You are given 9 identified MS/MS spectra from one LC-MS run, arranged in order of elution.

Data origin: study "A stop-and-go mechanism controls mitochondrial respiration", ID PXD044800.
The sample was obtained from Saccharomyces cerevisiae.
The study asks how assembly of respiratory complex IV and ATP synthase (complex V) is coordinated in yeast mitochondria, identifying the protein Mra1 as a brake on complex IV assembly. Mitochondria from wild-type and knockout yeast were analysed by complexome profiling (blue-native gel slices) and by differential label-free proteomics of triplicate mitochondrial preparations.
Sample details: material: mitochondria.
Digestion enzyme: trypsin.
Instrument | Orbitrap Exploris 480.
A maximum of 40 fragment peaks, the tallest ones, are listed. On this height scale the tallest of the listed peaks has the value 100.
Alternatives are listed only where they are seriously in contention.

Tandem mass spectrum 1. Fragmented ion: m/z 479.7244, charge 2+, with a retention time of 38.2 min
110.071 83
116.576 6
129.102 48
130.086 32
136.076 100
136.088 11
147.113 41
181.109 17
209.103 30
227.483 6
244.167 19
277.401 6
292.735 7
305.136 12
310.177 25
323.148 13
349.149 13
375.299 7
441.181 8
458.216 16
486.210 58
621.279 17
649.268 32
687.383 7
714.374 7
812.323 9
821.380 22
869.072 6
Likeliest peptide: HANYYYK
Estimated confidence: 99%
Molecular formula: C46H59N11O12
Monoisotopic mass: 957.4345 Da
Precursor mass error: -0.2 ppm
Share of listed intensity explained: 86%
Assigned peaks:
| m/z | ion |
|---|---|
| 110.071 | imm(H) |
| 129.102 | y1-H2O |
| 130.086 | y1-NH3 |
| 136.076 | imm(Y) |
| 147.113 | y1 |
| 181.109 | a2 |
| 209.103 | b2 |
| 305.136 | b3-H2O |
| 310.177 | y2 |
| 323.148 | b3 |
| 349.149 | internal ANY |
| 458.216 | a4 |
| 486.210 | b4 |
| 621.279 | a5 |
| 649.268 | b5 |
| 812.323 | b6 |
| 821.380 | y6 |

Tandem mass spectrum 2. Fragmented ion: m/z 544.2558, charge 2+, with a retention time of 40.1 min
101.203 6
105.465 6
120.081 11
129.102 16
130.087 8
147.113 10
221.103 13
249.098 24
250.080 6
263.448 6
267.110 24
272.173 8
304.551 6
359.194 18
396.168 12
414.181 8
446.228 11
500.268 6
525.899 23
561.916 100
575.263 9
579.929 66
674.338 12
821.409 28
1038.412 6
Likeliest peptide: EHFVESPDK
Estimated confidence: 99%
Molecular formula: C48H70N12O17
Monoisotopic mass: 1086.4982 Da
Precursor mass error: -1.0 ppm
Share of listed intensity explained: 43%
Assigned peaks:
| m/z | ion |
|---|---|
| 120.081 | imm(F) |
| 129.102 | y1-H2O |
| 130.087 | y1-NH3 |
| 147.113 | y1 |
| 249.098 | b2-H2O |
| 267.110 | b2 |
| 359.194 | y3 |
| 396.168 | b3-H2O |
| 414.181 | b3 |
| 446.228 | y4 |
| 575.263 | y5 |
| 674.338 | y6 |
| 821.409 | y7 |

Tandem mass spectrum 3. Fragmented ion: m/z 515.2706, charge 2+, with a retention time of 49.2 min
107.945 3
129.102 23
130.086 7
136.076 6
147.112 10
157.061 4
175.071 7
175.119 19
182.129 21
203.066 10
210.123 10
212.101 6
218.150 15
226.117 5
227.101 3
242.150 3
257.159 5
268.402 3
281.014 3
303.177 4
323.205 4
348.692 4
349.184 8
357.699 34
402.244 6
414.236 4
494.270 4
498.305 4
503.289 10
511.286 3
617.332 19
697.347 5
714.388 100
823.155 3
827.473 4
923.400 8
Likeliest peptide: SDLPNTVQR
Estimated confidence: 99%
Molecular formula: C42H72N14O16
Monoisotopic mass: 1028.5251 Da
Precursor mass error: +1.5 ppm
Share of listed intensity explained: 61%
Assigned peaks:
| m/z | ion |
|---|---|
| 175.071 | a2 |
| 175.119 | y1 |
| 203.066 | b2 |
| 212.101 | internal PN |
| 303.177 | y2 |
| 348.692 | y6-H2O²⁺ |
| 349.184 | y6-NH3²⁺ |
| 357.699 | y6²⁺ |
| 402.244 | y3 |
| 414.236 | y7²⁺ |
| 503.289 | y4 |
| 617.332 | y5 |
| 714.388 | y6 |
| 827.473 | y7 |

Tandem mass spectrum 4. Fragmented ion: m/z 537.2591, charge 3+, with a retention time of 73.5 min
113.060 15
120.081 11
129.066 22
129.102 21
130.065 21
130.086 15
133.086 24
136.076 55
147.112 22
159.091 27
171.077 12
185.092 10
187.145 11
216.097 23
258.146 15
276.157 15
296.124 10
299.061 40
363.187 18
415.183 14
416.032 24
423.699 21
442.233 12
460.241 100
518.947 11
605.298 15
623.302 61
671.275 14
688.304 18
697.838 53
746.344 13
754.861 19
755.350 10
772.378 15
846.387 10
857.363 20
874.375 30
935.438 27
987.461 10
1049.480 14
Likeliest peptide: TNSDRNWIYPSEK
Estimated confidence: 99%
Molecular formula: C70H104N20O24
Monoisotopic mass: 1608.7532 Da
Precursor mass error: +1.4 ppm
Share of listed intensity explained: 66%
Assigned peaks:
| m/z | ion |
|---|---|
| 129.102 | y1-H2O |
| 130.086 | y1-NH3 |
| 136.076 | imm(Y) |
| 147.112 | y1 |
| 159.091 | imm(W) |
| 185.092 | internal PS |
| 216.097 | b2 |
| 258.146 | y2-H2O |
| 276.157 | y2 |
| 363.187 | y3 |
| 442.233 | y4-H2O |
| 460.241 | y4 |
| 605.298 | y5-H2O |
| 623.302 | y5 |
| 671.275 | b6-NH3 |
| 688.304 | b6 |
| 697.838 | y11²⁺ |
| 746.344 | y12-NH3²⁺ |
| 754.861 | y12²⁺ |
| 846.387 | a7 |
| 857.363 | b7-NH3 |
| 874.375 | b7 |
| 987.461 | b8 |

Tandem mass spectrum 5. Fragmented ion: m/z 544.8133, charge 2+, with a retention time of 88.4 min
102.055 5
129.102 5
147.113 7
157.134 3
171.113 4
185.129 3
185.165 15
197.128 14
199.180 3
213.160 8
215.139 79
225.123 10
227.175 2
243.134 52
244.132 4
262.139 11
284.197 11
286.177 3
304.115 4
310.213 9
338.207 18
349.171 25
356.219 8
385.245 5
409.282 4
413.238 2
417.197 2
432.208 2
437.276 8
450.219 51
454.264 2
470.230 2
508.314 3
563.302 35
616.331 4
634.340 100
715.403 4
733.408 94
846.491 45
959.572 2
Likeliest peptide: ELIVAITSDK
Estimated confidence: 99%
Molecular formula: C48H85N11O17
Monoisotopic mass: 1087.6125 Da
Precursor mass error: -0.4 ppm
Share of listed intensity explained: 95%
Assigned peaks:
| m/z | ion |
|---|---|
| 102.055 | a1 |
| 129.102 | y1-H2O |
| 147.113 | y1 |
| 157.134 | internal AI-CO |
| 171.113 | internal VA |
| 185.129 | internal AI |
| 185.165 | internal IV-CO |
| 199.180 | internal LI-CO |
| 213.160 | internal IV |
| 215.139 | a2 |
| 225.123 | b2-H2O |
| 227.175 | internal LI |
| 243.134 | b2 |
| 262.139 | y2 |
| 284.197 | internal IVA |
| 286.177 | internal AIT |
| 304.115 | internal TSD |
| 338.207 | b3-H2O |
| 349.171 | y3 |
| 356.219 | b3 |
| 385.245 | internal VAIT |
| 417.197 | internal ITSD |
| 432.208 | y4-H2O |
| 437.276 | b4-H2O |
| 450.219 | y4 |
| 508.314 | b5-H2O |
| 563.302 | y5 |
| 616.331 | y6-H2O |
| 634.340 | y6 |
| 715.403 | y7-H2O |
| 733.408 | y7 |
| 846.491 | y8 |
| 959.572 | y9 |

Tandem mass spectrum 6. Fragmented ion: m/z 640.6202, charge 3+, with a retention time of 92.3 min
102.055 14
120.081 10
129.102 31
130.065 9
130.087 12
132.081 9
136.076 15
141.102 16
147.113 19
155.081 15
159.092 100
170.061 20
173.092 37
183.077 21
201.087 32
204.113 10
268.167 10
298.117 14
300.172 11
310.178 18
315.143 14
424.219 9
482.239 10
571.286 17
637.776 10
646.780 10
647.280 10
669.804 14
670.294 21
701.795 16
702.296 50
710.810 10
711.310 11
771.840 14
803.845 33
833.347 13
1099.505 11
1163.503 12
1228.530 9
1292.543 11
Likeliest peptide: EAIWQESDKM[+15.9949]DFNYK
Estimated confidence: 99%
Molecular formula: C85H122N20O29S
Monoisotopic mass: 1918.8407 Da
Precursor mass error: -1.0 ppm
Share of listed intensity explained: 78%
Assigned peaks:
| m/z | ion |
|---|---|
| 102.055 | a1 |
| 120.081 | imm(F) |
| 129.102 | y1-H2O |
| 130.087 | y1-NH3 |
| 136.076 | imm(Y) |
| 147.113 | y1 |
| 159.092 | imm(W) |
| 173.092 | a2 |
| 183.077 | b2-H2O |
| 201.087 | b2 |
| 300.172 | internal IW |
| 310.178 | y2 |
| 315.143 | internal WQ |
| 424.219 | y3 |
| 482.239 | b4-H2O |
| 571.286 | y4 |
| 637.776 | y10-H2O²⁺ |
| 646.780 | y10²⁺ |
| 647.280 | y10²⁺ iso1 |
| 701.795 | y11-H2O²⁺ |
| 702.296 | y11-NH3²⁺ |
| 710.810 | y11²⁺ |
| 711.310 | y11²⁺ iso1 |
| 803.845 | y12²⁺ |
| 833.347 | y6 |
| 1099.505 | y9-CH4SO |
| 1163.503 | y9 |
| 1292.543 | y10 |

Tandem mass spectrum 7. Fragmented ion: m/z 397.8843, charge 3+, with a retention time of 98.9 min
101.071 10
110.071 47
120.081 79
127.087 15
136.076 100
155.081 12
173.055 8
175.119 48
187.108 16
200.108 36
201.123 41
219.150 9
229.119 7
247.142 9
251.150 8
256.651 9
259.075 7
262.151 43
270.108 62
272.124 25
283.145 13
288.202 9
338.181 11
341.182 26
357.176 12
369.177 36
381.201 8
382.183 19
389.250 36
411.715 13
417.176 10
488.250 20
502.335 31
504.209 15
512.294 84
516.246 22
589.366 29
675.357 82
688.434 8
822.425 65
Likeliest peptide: DLQM[+15.9949]VSLTLR
Estimated confidence: 99%
Molecular formula: C50H90N14O17S
Monoisotopic mass: 1190.6329 Da
Precursor mass error: -1.5 ppm
Share of listed intensity explained: 23%
Assigned peaks:
| m/z | ion |
|---|---|
| 101.071 | imm(Q) |
| 175.119 | y1 |
| 201.123 | a2 |
| 229.119 | b2 |
| 288.202 | y2 |
| 357.176 | b3 |
| 389.250 | y3 |
| 488.250 | internal LQM[+15.9949]V |
| 502.335 | y4 |
| 504.209 | b4 |
| 589.366 | y5 |
| 688.434 | y6 |

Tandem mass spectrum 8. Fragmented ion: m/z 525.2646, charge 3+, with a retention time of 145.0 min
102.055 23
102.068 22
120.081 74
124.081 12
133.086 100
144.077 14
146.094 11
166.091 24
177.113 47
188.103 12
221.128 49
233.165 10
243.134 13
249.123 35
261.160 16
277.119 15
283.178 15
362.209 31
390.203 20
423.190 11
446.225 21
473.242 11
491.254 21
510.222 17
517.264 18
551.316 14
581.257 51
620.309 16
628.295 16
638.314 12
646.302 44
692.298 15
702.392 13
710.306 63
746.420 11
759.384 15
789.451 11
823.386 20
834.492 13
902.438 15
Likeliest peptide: TFLFEILEASM[+15.9949]EK
Estimated confidence: 99%
Molecular formula: C72H112N14O23S
Monoisotopic mass: 1572.7745 Da
Precursor mass error: -1.6 ppm
Share of listed intensity explained: 61%
Assigned peaks:
| m/z | ion |
|---|---|
| 102.055 | imm(E) |
| 120.081 | imm(F) |
| 221.128 | a2 |
| 233.165 | internal FL-CO |
| 243.134 | internal EI |
| 249.123 | b2 |
| 261.160 | internal FL |
| 277.119 | internal FE |
| 362.209 | b3 |
| 390.203 | internal LFE |
| 423.190 | y3 |
| 446.225 | y4-CH4SO |
| 510.222 | y4 |
| 517.264 | y5-CH4SO |
| 581.257 | y5 |
| 620.309 | b5-H2O |
| 638.314 | b5 |
| 646.302 | y6-CH4SO |
| 692.298 | y6-H2O |
| 710.306 | y6 |
| 759.384 | y7-CH4SO |
| 823.386 | y7 |

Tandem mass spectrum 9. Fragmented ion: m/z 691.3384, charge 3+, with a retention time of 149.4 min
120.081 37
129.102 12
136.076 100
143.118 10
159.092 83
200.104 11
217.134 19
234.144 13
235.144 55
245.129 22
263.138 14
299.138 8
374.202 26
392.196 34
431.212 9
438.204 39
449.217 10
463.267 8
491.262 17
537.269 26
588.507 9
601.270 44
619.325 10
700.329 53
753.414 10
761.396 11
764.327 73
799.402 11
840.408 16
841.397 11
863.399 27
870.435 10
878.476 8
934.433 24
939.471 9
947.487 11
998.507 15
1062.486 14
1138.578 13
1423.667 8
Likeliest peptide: VYWPFFVAGAAVYYGM[+15.9949]SK
Estimated confidence: 99%
Molecular formula: C103H138N20O24S
Monoisotopic mass: 2070.9914 Da
Precursor mass error: +1.0 ppm
Share of listed intensity explained: 86%
Assigned peaks:
| m/z | ion |
|---|---|
| 120.081 | imm(F) |
| 129.102 | y1-H2O |
| 136.076 | imm(Y) |
| 159.092 | imm(W) |
| 200.104 | internal AGA |
| 234.144 | y2 |
| 235.144 | a2 |
| 245.129 | b2-H2O |
| 263.138 | b2 |
| 374.202 | y4-CH4SO |
| 392.196 | internal PFF |
| 431.212 | b3-H2O |
| 438.204 | y4 |
| 449.217 | b3 |
| 491.262 | internal PFFV |
| 537.269 | y5-CH4SO |
| 601.270 | y5 |
| 619.325 | internal PFFVAG |
| 700.329 | y6-CH4SO |
| 764.327 | y6 |
| 799.402 | y7-CH4SO |
| 840.408 | b6 |
| 863.399 | y7 |
| 870.435 | y8-CH4SO |
| 934.433 | y8 |
| 939.471 | b7 |
| 1062.486 | y10 |
| 1138.578 | b10 |